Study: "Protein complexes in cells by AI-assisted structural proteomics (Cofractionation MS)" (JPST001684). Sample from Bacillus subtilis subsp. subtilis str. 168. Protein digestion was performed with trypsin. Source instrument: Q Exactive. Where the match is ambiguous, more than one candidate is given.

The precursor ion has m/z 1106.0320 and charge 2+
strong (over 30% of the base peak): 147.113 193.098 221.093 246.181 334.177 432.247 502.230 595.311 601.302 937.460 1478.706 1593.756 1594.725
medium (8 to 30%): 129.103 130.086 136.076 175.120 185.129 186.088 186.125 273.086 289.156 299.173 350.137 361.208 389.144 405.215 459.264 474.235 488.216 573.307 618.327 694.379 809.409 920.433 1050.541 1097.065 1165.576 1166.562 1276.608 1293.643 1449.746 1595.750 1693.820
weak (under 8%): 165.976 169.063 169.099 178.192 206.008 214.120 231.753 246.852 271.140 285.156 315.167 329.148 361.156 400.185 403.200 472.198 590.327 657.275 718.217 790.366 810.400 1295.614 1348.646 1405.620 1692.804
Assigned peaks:
y1	147.11
y2	246.18
y3	361.21
y4	432.25
y5	595.31
y6	694.38
y7	809.41
y8	937.46
y9	1050.54
y10	1165.58
y11	1293.64
y13	1478.71
y14	1593.76
y15	1692.80
b2	221.09
b3	334.18
b4	405.22
b6	618.33
b8	790.37
y1-H2O	129.10
y1-NH3	130.09
y8-NH3	920.43
y11-NH3	1276.61
b5-NH3	502.23
b6-NH3	601.30
a2	193.10
int. LA	185.13
int. AN	186.09
int. NV-CO	186.13
int. NV	214.12
int. ANV	285.16
int. LAN	299.17
int. NVN(deam)	329.15
int. YAD	350.14
int. ANVN(deam)	400.19
immonium Y	136.08
Best hit: GYLANVN(deam)GQQDIQDVYADVK
How sure: 0.99
Formula: C96H147N25O35 | Error: +0.1 ppm | Explained intensity: 77% | Bonds covered: 18 of 19 | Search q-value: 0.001 | Taxon: Bacillus subtilis | Order not fixed by the main ion series: G1-Y2